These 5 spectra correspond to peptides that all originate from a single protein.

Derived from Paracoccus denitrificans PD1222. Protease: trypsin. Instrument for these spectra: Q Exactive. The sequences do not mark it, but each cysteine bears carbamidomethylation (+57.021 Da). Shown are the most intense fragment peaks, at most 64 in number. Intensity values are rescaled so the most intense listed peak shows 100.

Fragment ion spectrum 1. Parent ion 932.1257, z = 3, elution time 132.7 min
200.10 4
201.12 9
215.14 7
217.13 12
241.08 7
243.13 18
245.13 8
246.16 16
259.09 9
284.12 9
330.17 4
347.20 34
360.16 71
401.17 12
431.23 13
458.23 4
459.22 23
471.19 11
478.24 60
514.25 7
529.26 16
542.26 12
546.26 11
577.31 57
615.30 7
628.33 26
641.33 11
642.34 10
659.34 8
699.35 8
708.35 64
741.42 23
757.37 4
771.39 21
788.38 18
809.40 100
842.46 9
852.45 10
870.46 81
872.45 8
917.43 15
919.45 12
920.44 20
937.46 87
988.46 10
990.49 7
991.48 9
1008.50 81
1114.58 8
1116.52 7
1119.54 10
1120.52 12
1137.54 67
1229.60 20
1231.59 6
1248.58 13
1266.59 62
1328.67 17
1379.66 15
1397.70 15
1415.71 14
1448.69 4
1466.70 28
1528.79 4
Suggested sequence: VKDDGILEPFDVSLEEAQTMVMTAR 99%
Identified fragments:
* 246.16 = y2
* 347.20 = y3
* 478.24 = y4
* 577.31 = y5
* 708.35 = y6
* 809.40 = y7
* 937.46 = y8
* 1008.50 = y9
* 1137.54 = y10
* 1266.59 = y11
* 1379.66 = y12
* 1466.70 = y13
* 458.23 = b4
* 628.33 = b6
* 741.42 = b7
* 870.46 = b8
* 1114.58 = b10
* 1229.60 = b11
* 615.30 = b11^2
* 1328.67 = b12
* 1415.71 = b13
* 1528.79 = b14
* 919.45 = y8-H2O
* 920.44 = y8-NH3
* 990.49 = y9-H2O
* 991.48 = y9-NH3
* 1119.54 = y10-H2O
* 1120.52 = y10-NH3
* 1248.58 = y11-H2O
* 1448.69 = y13-H2O
* 852.45 = b8-H2O
* 1397.70 = b13-H2O
* 699.35 = b13-H2O^2
* 842.46 = a8
* 200.10 = internal AQ
* 201.12 = internal SL
* 215.14 = internal LE-CO
* 217.13 = internal PF-CO
* 241.08 = internal EE-H2O
* 243.13 = internal LE
* 245.13 = internal PF
* 259.09 = internal EE
* 330.17 = internal SLE
* 360.16 = internal PFD
* 401.17 = internal DDGI
* 459.22 = internal PFDV
* 546.26 = internal PFDVS
* 659.34 = internal PFDVSL

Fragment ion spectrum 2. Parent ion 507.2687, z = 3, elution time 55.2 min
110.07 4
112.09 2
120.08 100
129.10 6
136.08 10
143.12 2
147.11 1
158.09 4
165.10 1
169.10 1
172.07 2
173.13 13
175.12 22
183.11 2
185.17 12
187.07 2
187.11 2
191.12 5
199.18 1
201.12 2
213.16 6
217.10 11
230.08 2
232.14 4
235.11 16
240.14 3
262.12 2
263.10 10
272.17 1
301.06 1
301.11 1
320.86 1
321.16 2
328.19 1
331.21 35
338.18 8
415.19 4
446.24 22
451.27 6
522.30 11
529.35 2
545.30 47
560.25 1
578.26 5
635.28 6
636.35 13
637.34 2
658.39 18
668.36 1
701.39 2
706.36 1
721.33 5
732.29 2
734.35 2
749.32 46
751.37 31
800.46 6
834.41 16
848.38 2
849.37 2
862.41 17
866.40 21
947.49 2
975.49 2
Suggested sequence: REEYGNIIVDVGR 99%
Identified fragments:
* 175.12 = y1
* 232.14 = y2
* 331.21 = y3
* 446.24 = y4
* 545.30 = y5
* 658.39 = y6
* 415.19 = b3
* 578.26 = b4
* 635.28 = b5
* 749.32 = b6
* 862.41 = b7
* 975.49 = b8
* 158.09 = y1-NH3
* 560.25 = b4-H2O
* 732.29 = b6-NH3
* 721.33 = a6
* 834.41 = a7
* 947.49 = a8
* 172.07 = internal GN
* 185.17 = internal IV-CO
* 213.16 = internal IV
* 328.19 = internal IVD
* 112.09 = immonium R-NH3
* 136.08 = immonium Y

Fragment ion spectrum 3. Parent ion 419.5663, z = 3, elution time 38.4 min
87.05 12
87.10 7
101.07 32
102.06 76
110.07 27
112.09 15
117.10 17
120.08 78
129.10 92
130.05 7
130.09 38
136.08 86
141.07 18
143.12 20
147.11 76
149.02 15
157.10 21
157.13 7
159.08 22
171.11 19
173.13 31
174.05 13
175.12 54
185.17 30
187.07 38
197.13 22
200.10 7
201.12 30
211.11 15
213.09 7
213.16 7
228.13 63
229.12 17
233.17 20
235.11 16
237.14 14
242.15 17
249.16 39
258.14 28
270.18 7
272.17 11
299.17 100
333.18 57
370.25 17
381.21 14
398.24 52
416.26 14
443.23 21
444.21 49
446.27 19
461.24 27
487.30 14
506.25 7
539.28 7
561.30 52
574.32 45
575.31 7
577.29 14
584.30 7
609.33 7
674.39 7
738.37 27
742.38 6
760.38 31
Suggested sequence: VQAVVGELQGEK 99%
Identified fragments:
* 147.11 = y1
* 333.18 = y3
* 461.24 = y4
* 574.32 = y5
* 760.38 = y7
* 228.13 = b2
* 299.17 = b3
* 398.24 = b4
* 129.10 = y1-H2O
* 130.09 = y1-NH3
* 258.14 = y2-H2O
* 443.23 = y4-H2O
* 444.21 = y4-NH3
* 742.38 = y7-H2O
* 211.11 = b2-NH3
* 381.21 = b4-NH3
* 370.25 = a4
* 270.18 = internal AVV
* 101.07 = immonium Q
* 102.06 = immonium E

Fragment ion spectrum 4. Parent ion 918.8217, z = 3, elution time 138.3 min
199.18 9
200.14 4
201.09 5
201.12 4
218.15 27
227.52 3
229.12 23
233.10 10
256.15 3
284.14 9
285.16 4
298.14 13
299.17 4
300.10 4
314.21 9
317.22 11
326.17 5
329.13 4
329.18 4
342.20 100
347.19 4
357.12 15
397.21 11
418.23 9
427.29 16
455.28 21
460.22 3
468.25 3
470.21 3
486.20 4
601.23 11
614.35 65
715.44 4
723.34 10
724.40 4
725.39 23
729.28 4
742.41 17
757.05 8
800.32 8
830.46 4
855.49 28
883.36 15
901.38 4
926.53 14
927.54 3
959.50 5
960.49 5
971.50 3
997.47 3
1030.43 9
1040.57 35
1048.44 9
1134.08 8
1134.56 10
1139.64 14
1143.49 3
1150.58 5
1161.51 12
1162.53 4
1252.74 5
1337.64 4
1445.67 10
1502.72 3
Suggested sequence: IDIIPWSDDQATFLVNALQPAEVAK 90%
Identified fragments:
* 218.15 = y2
* 317.22 = y3
* 614.35 = y6
* 742.41 = y7
* 855.49 = y8
* 926.53 = y9
* 1040.57 = y10
* 1139.64 = y11
* 1252.74 = y12
* 1150.58 = y21^2
* 229.12 = b2
* 342.20 = b3
* 455.28 = b4
* 1502.72 = b13
* 200.14 = y2-H2O
* 724.40 = y7-H2O
* 725.39 = y7-NH3
* 1337.64 = b12-H2O
* 201.12 = a2
* 314.21 = a3
* 427.29 = a4
* 201.09 = internal AE
* 256.15 = internal PW-CO
* 284.14 = internal PW
* 285.16 = internal VNA
* 298.14 = internal PAE
* 299.17 = internal NAL
* 397.21 = internal PAEV
* 468.25 = internal PAEVA
* 486.20 = internal PWSD
* 601.23 = internal PWSDD
* 729.28 = internal PWSDDQ

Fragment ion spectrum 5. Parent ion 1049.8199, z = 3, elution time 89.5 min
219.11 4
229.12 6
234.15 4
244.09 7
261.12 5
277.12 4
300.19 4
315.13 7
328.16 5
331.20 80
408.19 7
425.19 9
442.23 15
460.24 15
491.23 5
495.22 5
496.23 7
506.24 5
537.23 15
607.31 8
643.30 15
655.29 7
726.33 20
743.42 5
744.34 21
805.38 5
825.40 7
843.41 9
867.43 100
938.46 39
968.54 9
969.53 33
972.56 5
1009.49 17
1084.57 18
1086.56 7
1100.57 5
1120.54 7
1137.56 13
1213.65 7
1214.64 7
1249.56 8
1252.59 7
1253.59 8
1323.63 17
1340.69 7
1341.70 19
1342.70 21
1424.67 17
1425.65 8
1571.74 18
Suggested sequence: TVVEDEAVENYQAQFTADQAAPYFEPSK 99%
Identified fragments:
* 234.15 = y2
* 331.20 = y3
* 460.24 = y4
* 607.31 = y5
* 867.43 = y7
* 938.46 = y8
* 1009.49 = y9
* 1137.56 = y10
* 1252.59 = y11
* 1323.63 = y12
* 1424.67 = y13
* 1571.74 = y14
* 300.19 = b3
* 744.34 = b7
* 843.41 = b8
* 1249.56 = b11
* 442.23 = y4-H2O
* 1120.54 = y10-NH3
* 655.29 = b6-H2O
* 726.33 = b7-H2O
* 825.40 = b8-H2O
* 229.12 = internal VE
* 244.09 = internal EN
* 261.12 = internal PY
* 277.12 = internal FE
* 315.13 = internal ADQ
* 328.16 = internal QAQ
* 408.19 = internal PYF
* 537.23 = internal PYFE
* 1253.59 = y11 13C

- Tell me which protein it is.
  Transcription termination/antitermination protein NusA (nusA, A1B585).

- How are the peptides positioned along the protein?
  TVVEDEAVENYQAQFTADQAAPYFEPSK (69-96), REEYGNIIVDVGR (173-185), VQAVVGELQGEK (287-298), IDIIPWSDDQATFLVNALQPAEVAK (299-323), VKDDGILEPFDVSLEEAQTMVMTAR (507-531).

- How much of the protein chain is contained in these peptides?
  In residues: 103 of 559, or 18%.